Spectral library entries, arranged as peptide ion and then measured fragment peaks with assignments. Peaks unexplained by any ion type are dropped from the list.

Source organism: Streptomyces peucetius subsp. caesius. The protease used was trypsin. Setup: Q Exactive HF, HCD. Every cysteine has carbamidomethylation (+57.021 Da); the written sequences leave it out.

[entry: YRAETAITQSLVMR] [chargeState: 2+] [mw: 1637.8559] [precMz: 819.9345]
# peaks
136.076 ... 4442 immonium Y
158.093 ... 1173 y1-NH3+
175.119 ... 10000 y1+
185.165 ... 1704 int. LV-CO
213.160 ... 864 int. LV
216.099 ... 1467 int. QS
289.133 ... 2188 y2-NH3+
303.145 ... 6174 b2-NH3+
320.173 ... 2937 b2+
374.184 ... 1229 b3-NH3+
405.223 ... 803 y3+
520.254 ... 2483 b4+
552.276 ... 1233 b10-H2O++
605.349 ... 842 y5+
675.308 ... 957 b6-NH3+
692.347 ... 812 b6+
733.399 ... 1002 y6+
805.423 ... 2291 b7+
810.928 ... 2880 precursor-H2O++
834.452 ... 3036 y7+
906.465 ... 825 b8+
947.535 ... 1996 y8+
1018.564 ... 2370 y9+
1103.561 ... 837 b10-H2O+
1119.619 ... 4479 y10+
1121.569 ... 1591 b10+
1234.640 ... 1592 b11+
1248.668 ... 1746 y11+
1319.702 ... 5514 y12+
1333.717 ... 1672 b12+
1436.761 ... 1576 a13+
1464.738 ... 1713 b13+
Posterior probability: 99%

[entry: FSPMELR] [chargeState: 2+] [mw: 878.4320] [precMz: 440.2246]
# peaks
70.066 ... 7764 immonium P
84.045 ... 959 immonium E-H2O
86.097 ... 7656 immonium L/I
120.081 ... 10000 immonium F
158.093 ... 505 y1-NH3+
175.119 ... 2764 y1+
201.106 ... 1532 int. PM-CO
207.113 ... 4900 a2+
229.101 ... 681 int. PM
235.107 ... 1077 b2+
271.177 ... 340 y2-NH3+
288.203 ... 2380 y2+
323.173 ... 5967 y5++
358.142 ... 444 int. PME
417.247 ... 2474 y3+
548.287 ... 3792 y4+
645.338 ... 3418 y5+
Posterior probability: 99%